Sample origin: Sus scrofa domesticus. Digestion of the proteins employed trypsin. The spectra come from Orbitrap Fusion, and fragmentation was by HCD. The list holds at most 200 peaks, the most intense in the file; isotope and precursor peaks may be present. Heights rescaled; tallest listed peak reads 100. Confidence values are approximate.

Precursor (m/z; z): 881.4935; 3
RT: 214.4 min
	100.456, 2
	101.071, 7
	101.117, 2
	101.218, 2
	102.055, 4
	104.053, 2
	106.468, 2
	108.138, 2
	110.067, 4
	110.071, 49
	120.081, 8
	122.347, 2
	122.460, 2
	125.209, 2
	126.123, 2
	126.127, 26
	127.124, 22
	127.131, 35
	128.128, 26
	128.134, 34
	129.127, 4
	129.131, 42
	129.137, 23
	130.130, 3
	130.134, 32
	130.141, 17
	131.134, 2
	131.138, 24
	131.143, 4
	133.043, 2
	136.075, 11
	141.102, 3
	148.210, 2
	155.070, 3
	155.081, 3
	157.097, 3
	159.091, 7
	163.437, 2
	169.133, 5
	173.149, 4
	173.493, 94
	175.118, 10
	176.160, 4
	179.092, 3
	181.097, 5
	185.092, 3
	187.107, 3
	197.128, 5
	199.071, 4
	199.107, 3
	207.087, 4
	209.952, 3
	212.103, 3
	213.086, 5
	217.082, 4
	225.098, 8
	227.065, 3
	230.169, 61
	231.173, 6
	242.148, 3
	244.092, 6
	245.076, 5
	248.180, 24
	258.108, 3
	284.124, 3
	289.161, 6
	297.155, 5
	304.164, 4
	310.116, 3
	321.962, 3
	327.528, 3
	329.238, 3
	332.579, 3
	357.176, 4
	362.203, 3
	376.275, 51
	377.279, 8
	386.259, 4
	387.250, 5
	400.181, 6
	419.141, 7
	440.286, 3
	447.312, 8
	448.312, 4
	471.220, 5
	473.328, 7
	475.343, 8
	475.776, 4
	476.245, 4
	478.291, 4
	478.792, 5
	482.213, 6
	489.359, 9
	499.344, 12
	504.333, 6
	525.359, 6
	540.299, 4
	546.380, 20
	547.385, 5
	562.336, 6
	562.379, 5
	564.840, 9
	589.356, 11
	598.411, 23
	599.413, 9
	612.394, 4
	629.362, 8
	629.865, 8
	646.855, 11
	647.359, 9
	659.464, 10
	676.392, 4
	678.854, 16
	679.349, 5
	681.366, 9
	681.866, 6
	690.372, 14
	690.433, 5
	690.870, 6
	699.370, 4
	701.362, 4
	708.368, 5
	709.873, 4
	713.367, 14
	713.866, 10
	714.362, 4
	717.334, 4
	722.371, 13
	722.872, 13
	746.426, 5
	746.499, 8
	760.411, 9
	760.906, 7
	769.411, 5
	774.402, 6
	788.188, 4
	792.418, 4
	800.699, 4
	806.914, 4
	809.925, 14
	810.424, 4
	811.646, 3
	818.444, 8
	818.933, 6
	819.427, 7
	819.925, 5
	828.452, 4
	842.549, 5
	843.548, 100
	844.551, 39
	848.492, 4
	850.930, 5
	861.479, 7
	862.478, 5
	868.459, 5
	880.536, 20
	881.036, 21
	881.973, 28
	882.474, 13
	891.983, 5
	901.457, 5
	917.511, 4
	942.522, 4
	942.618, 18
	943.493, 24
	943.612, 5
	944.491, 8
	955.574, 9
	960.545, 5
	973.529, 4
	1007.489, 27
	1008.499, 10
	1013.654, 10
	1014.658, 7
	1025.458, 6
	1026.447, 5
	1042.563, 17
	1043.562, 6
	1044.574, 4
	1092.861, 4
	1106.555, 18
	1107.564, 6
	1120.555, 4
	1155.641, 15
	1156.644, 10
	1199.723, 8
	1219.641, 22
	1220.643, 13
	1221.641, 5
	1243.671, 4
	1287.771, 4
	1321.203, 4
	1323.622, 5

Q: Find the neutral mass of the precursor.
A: It is 2641.459 Da, since (m/z − 1.00728) × 3 gives that value.

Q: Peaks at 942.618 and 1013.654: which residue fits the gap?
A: The gap amounts to 71.036; the matching residue is alanine (A) at residue mass 71.037.

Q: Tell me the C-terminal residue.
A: It is lysine (K).

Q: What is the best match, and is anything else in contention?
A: [TMT6plex]-M[Oxidation]LVSSEDVLHSWAVPSLGLK[TMT6plex]
Confidence: 0.99

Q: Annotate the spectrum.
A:
- 376.28: y1
- 489.36: y2
- 546.38: y3
- 659.46: y4
- 746.50: y5
- 843.55: y6
- 942.62: y7
- 1013.65: y8
- 1199.72: y9
- 589.36: b3
- 676.39: b4
- 1007.49: b7
- 1106.56: b8
- 1219.64: b9
- 678.85: b10++
- 722.37: b11++
- 850.93: b13++
- 525.36: b3-CH4SO
- 612.39: b4-CH4SO
- 943.49: b7-CH4SO
- 1042.56: b8-CH4SO
- 1155.64: b9-CH4SO
- 713.37: b11-H2O++
- 419.14: int(SSED)
- 482.21: int(HSWA)
- 102.06: Imm-E
- 104.05: Imm-M
- 110.07: Imm-H
- 159.09: Imm-W
- 230.17: intact tag
- 126.12: tag reporter
- 126.13: tag reporter
- 127.12: tag reporter
- 127.13: tag reporter
- 128.13: tag reporter
- 128.13: tag reporter
- 129.13: tag reporter
- 129.13: tag reporter
- 129.14: tag reporter
- 130.13: tag reporter
- 130.13: tag reporter
- 130.14: tag reporter
- 131.13: tag reporter
- 131.14: tag reporter
- 131.14: tag reporter
- 231.17: intact tag M+1
- 377.28: y1 M+1
- 547.39: y3 M+1
- 679.35: b10++ M+1
- 713.87: b11-H2O++ M+1
- 714.36: b11-H2O++ M+2
- 722.87: b11++ M+1
- 844.55: y6 M+1
- 944.49: b7-CH4SO M+1
- 1008.50: b7 M+1
- 1014.66: y8 M+1
- 1043.56: b8-CH4SO M+1
- 1044.57: b8-CH4SO M+2
- 1107.56: b8 M+1
- 1156.64: b9-CH4SO M+1
- 1220.64: b9 M+1
- 1221.64: b9 M+2

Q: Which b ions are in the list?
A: b3, b4, b7, b8, b9, b10, b11 and b13.

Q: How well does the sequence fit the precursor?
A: Error +1.2 ppm vs. calculated m/z 881.4924.

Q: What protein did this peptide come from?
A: Cytochrome c oxidase subunit 2 (MT-CO2, P50667), residues 152 to 171; it is shared, with other genes numbering 2.

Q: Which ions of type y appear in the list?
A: y1, y2, y3, y4, y5, y6, y7, y8 and y9.